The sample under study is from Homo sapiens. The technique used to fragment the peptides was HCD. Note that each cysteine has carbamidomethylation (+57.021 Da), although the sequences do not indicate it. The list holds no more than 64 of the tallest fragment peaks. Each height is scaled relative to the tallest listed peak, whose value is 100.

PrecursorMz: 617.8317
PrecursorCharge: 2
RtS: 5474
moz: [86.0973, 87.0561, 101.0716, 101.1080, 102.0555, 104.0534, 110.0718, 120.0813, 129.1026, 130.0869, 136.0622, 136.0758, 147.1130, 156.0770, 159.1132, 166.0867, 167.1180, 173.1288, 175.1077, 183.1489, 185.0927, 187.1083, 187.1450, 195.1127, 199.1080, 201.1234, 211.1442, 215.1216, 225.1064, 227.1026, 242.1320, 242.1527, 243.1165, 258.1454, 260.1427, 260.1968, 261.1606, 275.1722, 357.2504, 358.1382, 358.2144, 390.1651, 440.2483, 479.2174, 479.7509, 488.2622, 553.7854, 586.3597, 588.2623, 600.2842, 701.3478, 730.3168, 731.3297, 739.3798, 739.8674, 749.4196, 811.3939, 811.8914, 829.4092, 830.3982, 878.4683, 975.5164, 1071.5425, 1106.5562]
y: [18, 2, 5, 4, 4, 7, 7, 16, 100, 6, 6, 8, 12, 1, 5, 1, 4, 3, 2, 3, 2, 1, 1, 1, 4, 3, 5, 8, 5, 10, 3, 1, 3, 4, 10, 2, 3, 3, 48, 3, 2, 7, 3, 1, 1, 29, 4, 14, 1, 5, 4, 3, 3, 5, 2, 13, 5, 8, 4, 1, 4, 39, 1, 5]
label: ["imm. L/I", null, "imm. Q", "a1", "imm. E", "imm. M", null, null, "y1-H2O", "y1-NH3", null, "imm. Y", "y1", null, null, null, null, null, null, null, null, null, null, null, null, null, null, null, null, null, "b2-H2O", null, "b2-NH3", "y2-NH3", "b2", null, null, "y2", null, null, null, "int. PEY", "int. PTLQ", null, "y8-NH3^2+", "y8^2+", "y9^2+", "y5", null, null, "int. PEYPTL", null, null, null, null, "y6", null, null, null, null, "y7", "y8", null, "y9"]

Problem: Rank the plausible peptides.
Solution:
1. KMPEYPTLQK (prob. 99%)

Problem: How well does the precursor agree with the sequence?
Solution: That is an error of +4.9 ppm, since the calculated m/z is 617.8286.